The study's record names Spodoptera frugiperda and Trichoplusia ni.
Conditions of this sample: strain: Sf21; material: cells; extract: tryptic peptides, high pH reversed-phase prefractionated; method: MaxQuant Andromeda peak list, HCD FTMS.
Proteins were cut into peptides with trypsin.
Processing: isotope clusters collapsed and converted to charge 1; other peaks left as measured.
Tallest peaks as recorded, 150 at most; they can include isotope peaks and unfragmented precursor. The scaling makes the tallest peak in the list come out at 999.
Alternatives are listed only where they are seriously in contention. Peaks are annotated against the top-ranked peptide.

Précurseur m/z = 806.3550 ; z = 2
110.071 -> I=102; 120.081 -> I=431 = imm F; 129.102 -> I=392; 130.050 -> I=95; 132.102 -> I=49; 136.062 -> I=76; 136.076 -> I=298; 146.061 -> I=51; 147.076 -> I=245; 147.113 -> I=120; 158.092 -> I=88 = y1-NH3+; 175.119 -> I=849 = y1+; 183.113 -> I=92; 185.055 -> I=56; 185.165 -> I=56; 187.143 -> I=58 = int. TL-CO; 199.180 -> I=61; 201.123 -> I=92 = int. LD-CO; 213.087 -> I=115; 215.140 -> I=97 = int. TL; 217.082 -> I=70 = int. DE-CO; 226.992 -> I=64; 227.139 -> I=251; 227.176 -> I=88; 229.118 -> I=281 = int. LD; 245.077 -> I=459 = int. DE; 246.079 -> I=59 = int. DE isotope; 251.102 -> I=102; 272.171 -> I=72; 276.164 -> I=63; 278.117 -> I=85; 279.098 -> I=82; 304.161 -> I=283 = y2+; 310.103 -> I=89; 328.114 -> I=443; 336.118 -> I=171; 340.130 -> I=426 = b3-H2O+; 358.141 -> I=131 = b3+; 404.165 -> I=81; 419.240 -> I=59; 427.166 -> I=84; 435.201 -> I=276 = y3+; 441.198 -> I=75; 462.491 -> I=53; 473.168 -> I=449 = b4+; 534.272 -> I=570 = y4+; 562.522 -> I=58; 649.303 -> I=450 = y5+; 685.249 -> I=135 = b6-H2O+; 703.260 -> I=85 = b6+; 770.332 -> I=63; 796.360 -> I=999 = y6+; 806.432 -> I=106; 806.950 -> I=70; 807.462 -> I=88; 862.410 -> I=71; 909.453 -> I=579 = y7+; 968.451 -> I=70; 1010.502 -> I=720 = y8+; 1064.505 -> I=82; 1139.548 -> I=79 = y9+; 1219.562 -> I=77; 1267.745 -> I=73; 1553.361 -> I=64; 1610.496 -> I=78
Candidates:
1. C(pyrocam)TLDETLFDVMER (more likely than not)
Precursor neutral mass: 1610.695 Da